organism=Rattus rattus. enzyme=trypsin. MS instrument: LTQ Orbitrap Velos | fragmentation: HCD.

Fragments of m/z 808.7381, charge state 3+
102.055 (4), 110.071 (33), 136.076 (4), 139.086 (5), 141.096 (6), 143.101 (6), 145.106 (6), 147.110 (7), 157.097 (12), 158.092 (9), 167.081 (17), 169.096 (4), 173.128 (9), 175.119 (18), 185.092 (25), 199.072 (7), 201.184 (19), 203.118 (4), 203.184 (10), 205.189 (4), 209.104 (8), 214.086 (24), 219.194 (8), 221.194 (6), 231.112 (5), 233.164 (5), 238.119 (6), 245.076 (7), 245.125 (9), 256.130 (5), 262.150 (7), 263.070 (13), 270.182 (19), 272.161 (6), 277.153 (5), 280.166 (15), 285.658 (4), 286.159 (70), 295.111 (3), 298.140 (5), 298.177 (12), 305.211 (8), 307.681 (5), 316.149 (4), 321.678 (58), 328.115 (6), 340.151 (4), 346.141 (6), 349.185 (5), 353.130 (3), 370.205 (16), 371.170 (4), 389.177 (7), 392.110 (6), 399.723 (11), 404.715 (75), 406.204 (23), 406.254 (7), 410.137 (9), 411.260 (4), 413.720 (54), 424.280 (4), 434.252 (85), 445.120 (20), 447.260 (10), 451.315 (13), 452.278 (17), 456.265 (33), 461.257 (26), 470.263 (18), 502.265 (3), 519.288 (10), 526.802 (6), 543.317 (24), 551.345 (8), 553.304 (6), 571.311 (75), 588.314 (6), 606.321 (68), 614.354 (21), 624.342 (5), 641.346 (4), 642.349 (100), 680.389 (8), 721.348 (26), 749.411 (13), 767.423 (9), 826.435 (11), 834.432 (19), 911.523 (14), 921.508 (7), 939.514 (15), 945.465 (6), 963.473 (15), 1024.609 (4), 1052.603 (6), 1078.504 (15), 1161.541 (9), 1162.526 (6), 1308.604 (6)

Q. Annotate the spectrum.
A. 175.12 -> y1 +R, 262.15 -> y2 +S, 349.19 -> y3 +S, 406.20 -> y4 +G, 519.29 -> y5 +I, 606.32 -> y6 +S, 721.35 -> y7 +D, 834.43 -> y8 +I, 963.47 -> y9 +E, 1078.50 -> y10 +D, 434.25 -> b1 +(+304.21)-E, 571.31 -> b2 +H, 286.16 -> b2++, 642.35 -> b3 +A, 321.68 -> b3++, 370.21 -> b4++ +P, 826.44 -> b5 +S, 413.72 -> b5++, 939.51 -> b6 +I, 470.26 -> b6++, 1052.60 -> b7 +I, 526.80 -> b7++, 158.09 -> y1-NH3, 245.13 -> y2-NH3, 389.18 -> y4-NH3, 502.27 -> y5-NH3, 588.31 -> y6-H2O, 945.47 -> y9-H2O, 1161.54 -> y11-CH4SO, 1308.60 -> y12-CH4SO, 553.30 -> b2-H2O, 277.15 -> b2-H2O++, 624.34 -> b3-H2O, 404.72 -> b5-H2O++, 921.51 -> b6-H2O, 461.26 -> b6-H2O++, 406.25 -> a1, 543.32 -> a2, 614.35 -> a3, 911.52 -> a6, 1024.61 -> a7, 157.10 -> int PS-CO, 167.08 -> int PS-H2O, 169.10 -> int AP, 185.09 -> int PS, 209.10 -> int HA, 238.12 -> int APS-H2O, 245.08 -> int DE, 256.13 -> int APS, 263.07 -> int M(+15.99)D, 280.17 -> int PSI-H2O, 295.11 -> int FM(+15.99), 298.14 -> int IDS-H2O, 298.18 -> int PSI, 316.15 -> int IDS, 392.11 -> int M(+15.99)DE, 410.14 -> int FM(+15.99)D, 411.26 -> int PSII, 102.06 -> immonium E, 110.07 -> immonium H, 305.21 -> intact tag, 1162.53 -> y11-CH4SO iso1

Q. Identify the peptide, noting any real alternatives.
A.
#1 (+304.21)-EHAPSIIFM(+15.99)DEIDSIGSSR (0.99)

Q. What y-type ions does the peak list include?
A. y1, y2, y3, y4, y5, y6, y7, y8, y9 and y10.

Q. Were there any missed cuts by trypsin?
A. No site was missed.